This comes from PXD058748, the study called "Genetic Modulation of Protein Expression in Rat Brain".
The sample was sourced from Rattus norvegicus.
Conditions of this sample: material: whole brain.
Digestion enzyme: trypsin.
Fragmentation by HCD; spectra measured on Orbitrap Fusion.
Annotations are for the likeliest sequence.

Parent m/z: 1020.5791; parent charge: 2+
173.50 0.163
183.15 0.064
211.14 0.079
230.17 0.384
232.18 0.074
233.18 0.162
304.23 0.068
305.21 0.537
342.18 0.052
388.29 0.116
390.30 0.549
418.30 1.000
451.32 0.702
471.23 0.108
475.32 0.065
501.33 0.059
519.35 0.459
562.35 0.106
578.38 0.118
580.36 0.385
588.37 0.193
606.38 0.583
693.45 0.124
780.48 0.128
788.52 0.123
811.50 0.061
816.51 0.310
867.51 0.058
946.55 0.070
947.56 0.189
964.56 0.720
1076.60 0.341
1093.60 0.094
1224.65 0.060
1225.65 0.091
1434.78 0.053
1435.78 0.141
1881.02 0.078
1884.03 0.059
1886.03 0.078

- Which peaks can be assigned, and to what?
  183.15 int(PL-CO), 211.14 int(PL), 305.21 tag ion, 342.18 int(PLM), 390.30 a1, 418.30 b1, 451.32 y1, 471.23 int(PLME), 501.33 b2-H2O, 519.35 b2, 562.35 y2-H2O, 578.38 a3, 580.36 y2, 588.37 b3-H2O, 606.38 b3, 693.45 y3, 780.48 y4, 788.52 a5, 816.51 b5, 867.51 y5, 946.55 y6-H2O, 947.56 b6, 964.56 y6, 1076.60 b7, 1093.60 y7, 1224.65 y8, 1225.65 y8 iso1, 1434.78 y10

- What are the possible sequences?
  (+304.21)-ITSPLMEPSSIEK(+304.21), probability 99%

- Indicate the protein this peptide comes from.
  Proteasome subunit alpha type-5 (Psma5, P34064), residues 54 to 66.

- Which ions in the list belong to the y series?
  y1, y2, y3, y4, y5, y6, y7, y8 and y10.